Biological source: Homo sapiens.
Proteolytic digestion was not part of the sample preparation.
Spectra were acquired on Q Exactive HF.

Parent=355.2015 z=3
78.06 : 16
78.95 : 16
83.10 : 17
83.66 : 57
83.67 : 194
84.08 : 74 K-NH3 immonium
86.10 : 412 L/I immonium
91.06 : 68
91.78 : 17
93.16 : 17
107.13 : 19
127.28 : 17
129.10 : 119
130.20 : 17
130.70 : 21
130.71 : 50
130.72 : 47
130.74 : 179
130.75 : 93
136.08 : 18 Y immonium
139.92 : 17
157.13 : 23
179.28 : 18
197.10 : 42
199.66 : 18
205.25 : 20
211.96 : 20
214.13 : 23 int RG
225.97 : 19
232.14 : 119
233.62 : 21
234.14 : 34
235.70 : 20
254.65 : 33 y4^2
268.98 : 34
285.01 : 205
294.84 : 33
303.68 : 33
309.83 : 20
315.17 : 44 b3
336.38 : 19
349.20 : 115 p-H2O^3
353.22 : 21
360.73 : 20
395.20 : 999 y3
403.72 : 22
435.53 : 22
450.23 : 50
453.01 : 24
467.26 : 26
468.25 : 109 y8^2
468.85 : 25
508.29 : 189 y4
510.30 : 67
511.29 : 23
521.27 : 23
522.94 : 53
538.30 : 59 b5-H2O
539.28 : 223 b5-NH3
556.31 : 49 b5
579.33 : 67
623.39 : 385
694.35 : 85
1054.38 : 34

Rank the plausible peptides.
KEGQLLRGY
Confidence: 0.95

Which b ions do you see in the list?
b3 and b5.

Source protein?
Protein RRP5 homolog (PDCD11, Q14690), residues 1322 to 1330.